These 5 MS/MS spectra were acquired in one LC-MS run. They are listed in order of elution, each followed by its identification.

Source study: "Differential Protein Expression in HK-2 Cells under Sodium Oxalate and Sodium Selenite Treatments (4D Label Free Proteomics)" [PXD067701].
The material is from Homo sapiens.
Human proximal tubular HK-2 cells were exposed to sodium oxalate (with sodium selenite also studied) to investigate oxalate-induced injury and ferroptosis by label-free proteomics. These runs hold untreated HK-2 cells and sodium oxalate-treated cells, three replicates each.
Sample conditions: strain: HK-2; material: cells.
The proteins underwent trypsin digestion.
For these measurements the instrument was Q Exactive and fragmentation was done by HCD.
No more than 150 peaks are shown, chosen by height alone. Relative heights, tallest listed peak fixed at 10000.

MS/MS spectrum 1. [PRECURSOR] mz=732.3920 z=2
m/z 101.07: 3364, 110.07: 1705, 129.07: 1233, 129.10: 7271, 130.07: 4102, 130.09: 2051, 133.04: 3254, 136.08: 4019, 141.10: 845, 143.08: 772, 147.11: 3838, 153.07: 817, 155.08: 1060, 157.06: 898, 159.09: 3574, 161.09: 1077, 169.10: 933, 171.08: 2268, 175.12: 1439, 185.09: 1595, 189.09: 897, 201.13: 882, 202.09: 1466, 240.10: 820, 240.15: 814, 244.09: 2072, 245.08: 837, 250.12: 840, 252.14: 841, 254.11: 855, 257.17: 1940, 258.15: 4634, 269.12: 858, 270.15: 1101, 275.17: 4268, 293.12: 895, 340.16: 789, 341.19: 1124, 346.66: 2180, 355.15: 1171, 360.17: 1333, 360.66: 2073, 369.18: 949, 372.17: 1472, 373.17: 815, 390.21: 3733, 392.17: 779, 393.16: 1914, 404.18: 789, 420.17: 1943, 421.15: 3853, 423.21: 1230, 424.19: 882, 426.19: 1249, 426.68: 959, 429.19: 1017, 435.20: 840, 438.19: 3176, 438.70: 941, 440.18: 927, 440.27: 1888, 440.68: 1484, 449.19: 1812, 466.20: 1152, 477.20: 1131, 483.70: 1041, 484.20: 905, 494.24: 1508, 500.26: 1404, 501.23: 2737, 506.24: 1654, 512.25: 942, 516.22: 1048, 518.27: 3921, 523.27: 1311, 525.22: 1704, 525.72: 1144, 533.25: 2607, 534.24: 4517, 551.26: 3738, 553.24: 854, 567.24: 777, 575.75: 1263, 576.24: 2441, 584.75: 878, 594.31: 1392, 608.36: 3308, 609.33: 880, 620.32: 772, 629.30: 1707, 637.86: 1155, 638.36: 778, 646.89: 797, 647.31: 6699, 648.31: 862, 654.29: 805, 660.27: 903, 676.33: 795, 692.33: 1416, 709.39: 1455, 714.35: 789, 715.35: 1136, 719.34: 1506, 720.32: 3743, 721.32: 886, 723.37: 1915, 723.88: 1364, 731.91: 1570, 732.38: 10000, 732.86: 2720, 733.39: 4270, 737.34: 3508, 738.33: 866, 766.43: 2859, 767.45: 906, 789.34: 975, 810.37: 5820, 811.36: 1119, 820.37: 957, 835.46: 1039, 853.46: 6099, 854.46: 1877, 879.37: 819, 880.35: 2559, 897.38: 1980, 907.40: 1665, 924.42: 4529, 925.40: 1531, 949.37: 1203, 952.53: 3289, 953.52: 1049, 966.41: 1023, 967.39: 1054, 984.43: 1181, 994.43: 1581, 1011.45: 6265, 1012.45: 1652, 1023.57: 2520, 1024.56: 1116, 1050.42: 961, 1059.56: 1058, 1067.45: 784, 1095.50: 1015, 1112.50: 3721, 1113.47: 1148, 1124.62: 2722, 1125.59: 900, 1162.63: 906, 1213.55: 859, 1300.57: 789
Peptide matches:
1. GNPATAVSGTPAPPAR (fairly high)
Monoisotopic mass: 1462.7528 Da | Error: +11.3 ppm | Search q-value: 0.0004
Labelled peaks: y1 at 175.12, y4 at 440.27, y6 at 608.36, y8 at 766.43, y9 at 853.46, y10 at 952.53, y11 at 1023.57, y12 at 1124.62, b4 at 340.16, b6 at 512.25, y14-H2O++ at 637.86, b5-H2O at 423.21, b5-NH3 at 424.19, b6-H2O at 494.24, y14-H2O++ isotope at 638.36, y9 isotope at 854.46

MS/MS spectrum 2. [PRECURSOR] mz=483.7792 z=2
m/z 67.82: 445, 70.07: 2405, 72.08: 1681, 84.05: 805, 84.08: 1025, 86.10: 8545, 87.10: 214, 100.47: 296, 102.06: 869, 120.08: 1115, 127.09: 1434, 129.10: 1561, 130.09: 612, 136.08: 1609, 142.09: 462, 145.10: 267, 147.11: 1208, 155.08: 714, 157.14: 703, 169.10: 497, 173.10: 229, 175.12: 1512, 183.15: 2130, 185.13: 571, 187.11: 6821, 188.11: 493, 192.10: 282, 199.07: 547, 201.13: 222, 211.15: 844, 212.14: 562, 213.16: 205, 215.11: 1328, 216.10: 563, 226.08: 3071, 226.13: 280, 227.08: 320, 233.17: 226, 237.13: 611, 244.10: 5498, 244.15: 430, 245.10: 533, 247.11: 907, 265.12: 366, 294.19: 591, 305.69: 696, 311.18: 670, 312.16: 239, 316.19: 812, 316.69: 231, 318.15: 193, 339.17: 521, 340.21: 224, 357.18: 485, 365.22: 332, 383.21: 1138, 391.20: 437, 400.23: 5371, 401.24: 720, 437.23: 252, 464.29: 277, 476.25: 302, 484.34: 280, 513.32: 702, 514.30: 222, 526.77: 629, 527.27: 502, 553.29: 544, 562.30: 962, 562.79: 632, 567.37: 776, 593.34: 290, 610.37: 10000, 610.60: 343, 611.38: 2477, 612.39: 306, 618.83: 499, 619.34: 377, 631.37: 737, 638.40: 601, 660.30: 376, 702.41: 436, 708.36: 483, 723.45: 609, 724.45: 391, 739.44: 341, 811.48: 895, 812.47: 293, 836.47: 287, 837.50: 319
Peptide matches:
1. ENLPIPQR (high)
Monoisotopic mass: 965.5294 Da | Error: +14.9 ppm | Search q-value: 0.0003
Labelled peaks: y1 at 175.12, y3 at 400.23, y4 at 513.32, y5 at 610.37, y5++ at 305.69, y6 at 723.45, y7 at 837.50, b2 at 244.10, b3 at 357.18, y3-NH3 at 383.21, y5-NH3 at 593.34, b2-H2O at 226.08, b3-H2O at 339.17, a1 at 102.06, a2 at 216.10, internal LP-CO at 183.15, internal LP at 211.15, imm P at 70.07, imm E-H2O at 84.05, imm L/I at 86.10, imm L/I isotope at 87.10, b2 isotope at 245.10, y3 isotope at 401.24, y5 isotope at 611.38

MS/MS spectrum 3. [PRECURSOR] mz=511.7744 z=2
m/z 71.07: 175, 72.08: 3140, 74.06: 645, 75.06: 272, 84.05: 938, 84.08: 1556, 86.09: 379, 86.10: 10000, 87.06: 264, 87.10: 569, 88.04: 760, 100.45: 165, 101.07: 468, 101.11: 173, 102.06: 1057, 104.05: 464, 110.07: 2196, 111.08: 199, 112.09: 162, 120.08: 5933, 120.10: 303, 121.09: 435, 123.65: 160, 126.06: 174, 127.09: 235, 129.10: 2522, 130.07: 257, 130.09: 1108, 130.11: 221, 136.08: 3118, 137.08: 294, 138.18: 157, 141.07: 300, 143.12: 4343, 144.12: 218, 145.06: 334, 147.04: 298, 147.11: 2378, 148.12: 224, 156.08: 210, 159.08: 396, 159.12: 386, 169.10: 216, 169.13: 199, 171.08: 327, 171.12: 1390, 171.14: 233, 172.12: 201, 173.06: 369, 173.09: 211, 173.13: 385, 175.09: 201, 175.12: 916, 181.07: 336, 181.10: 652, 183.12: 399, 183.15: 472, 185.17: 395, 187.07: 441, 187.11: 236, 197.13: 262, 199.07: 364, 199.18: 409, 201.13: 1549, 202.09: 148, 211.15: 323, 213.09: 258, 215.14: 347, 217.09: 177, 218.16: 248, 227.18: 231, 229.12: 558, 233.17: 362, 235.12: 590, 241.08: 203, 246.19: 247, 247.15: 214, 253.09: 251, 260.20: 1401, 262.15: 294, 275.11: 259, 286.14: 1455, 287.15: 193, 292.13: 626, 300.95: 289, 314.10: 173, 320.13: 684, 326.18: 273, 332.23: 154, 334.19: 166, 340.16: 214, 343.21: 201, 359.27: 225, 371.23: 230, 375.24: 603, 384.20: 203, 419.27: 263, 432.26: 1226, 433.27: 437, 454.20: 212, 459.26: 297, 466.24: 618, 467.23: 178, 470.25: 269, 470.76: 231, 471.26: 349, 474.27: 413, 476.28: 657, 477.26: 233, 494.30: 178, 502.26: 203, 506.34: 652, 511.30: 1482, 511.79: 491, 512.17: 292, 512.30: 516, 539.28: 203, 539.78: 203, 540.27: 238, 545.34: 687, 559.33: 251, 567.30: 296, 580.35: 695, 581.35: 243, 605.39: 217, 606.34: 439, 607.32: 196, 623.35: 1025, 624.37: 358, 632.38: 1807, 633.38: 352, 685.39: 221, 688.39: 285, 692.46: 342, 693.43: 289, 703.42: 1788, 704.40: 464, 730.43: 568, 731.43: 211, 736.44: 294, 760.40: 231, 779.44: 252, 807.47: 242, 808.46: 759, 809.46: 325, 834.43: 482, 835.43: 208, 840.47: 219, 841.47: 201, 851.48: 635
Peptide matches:
1. DGFASIGISR (fairly high)
Monoisotopic mass: 1021.5193 Da | Error: +14.6 ppm | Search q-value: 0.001
Labelled peaks: y1 at 175.12, y2 at 262.15, y3 at 375.24, y4 at 432.26, y5 at 545.34, y6 at 632.38, y7 at 703.42, b2 at 173.06, b3 at 320.13, y7-H2O at 685.39, y7-H2O++ at 343.21, a1 at 88.04, a2 at 145.06, a3 at 292.13, internal SIGI at 371.23, imm L/I at 86.10, imm R-NH3 at 112.09, imm F at 120.08, imm L/I isotope at 87.10, imm F isotope at 121.09, y6 isotope at 633.38

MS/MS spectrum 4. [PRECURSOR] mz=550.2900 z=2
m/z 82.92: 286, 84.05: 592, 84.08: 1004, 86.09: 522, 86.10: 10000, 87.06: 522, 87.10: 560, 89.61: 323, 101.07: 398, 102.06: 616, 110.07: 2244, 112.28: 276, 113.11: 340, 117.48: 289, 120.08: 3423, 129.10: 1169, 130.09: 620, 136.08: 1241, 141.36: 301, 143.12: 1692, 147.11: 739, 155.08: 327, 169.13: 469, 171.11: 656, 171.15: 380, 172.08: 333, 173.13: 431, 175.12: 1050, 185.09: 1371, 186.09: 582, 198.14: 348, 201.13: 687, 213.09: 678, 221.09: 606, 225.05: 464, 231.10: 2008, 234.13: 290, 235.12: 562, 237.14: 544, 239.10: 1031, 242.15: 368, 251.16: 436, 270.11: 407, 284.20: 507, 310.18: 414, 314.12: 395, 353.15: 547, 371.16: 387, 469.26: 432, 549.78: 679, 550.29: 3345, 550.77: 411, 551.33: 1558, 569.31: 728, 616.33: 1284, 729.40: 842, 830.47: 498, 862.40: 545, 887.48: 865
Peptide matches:
1. DPGTIFFFR (high)
Monoisotopic mass: 1098.5498 Da | Error: +14.2 ppm | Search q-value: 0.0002
Labelled peaks: y1 at 175.12, y3 at 469.26, y4 at 616.33, y5 at 729.40, y6 at 830.47, y7 at 887.48, b2 at 213.09, b3 at 270.11, b4 at 371.16, b4-H2O at 353.15, a2 at 185.09, prec++ at 550.29, internal PG at 155.08, imm L/I at 86.10, imm F at 120.08, imm L/I isotope at 87.10

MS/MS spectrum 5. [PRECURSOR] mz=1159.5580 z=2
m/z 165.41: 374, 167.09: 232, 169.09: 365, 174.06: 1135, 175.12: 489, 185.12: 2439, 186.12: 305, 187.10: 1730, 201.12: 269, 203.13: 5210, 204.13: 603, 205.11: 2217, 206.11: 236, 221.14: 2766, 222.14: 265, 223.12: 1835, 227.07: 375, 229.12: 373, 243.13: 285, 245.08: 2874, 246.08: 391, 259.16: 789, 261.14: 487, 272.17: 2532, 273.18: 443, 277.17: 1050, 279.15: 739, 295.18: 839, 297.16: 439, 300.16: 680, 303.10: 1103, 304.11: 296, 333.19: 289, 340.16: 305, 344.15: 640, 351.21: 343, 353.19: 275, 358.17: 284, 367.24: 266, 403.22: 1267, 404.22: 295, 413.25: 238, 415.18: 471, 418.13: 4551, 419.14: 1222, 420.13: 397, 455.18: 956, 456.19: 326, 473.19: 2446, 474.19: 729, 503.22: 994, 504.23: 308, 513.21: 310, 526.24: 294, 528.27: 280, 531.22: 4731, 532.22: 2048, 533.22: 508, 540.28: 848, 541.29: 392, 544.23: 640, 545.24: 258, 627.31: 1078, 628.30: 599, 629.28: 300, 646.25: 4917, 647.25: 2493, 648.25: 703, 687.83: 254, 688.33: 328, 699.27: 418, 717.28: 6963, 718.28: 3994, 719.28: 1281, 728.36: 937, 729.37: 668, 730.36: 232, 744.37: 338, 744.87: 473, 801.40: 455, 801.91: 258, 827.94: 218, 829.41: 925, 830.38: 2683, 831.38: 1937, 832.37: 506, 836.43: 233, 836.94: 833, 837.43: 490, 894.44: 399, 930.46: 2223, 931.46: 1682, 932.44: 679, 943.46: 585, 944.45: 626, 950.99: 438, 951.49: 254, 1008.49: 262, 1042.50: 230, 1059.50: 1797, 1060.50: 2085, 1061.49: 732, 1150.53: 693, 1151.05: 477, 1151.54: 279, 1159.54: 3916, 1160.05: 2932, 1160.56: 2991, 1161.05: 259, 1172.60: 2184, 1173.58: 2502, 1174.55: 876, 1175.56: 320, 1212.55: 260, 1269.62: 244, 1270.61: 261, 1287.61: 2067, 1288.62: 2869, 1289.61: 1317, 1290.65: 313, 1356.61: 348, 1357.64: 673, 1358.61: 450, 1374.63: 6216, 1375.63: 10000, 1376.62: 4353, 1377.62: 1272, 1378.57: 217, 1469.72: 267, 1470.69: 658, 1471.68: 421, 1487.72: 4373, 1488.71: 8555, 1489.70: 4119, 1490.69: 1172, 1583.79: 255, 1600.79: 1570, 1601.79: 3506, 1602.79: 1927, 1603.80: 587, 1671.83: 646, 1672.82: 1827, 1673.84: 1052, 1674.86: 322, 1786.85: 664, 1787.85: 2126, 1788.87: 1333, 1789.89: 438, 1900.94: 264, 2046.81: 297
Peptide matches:
1. (carb)-MEDLDALLSDLETTTSHMPR (fairly high)
Monoisotopic mass: 2317.0566 Da | Error: +19.3 ppm | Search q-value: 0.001
Labelled peaks: y1 at 175.12, y2 at 272.17, y3 at 403.22, y4 at 540.28, y5 at 627.31, y6 at 728.36, y7 at 829.41, y8 at 930.46, y9 at 1059.50, y11 at 1287.61, y12 at 1374.63, y12++ at 687.83, y13 at 1487.72, y13++ at 744.37, y15++ at 836.43, b8 at 944.45, y11-H2O at 1269.62, y11-NH3 at 1270.61, y12-NH3 at 1357.64, y13-H2O at 1469.72, y13-NH3 at 1470.69, y14-NH3 at 1583.79, prec-H2O++ at 1150.53, internal LDA at 300.16, internal EDL-H2O at 340.16, internal DLD at 344.15, internal EDL at 358.17, internal EDLD at 473.19, y2 isotope at 273.18, y3 isotope at 404.22, internal EDLD isotope at 474.19, y12++ isotope at 688.33, y6 isotope at 729.37, y13++ isotope at 744.87, y8 isotope at 931.46, y9 isotope at 1060.50, y11 isotope at 1288.62, y11 2nd isotope at 1289.61, y12 isotope at 1375.63, y12 2nd isotope at 1376.62, y12 3rd isotope at 1377.62, y13-NH3 isotope at 1471.68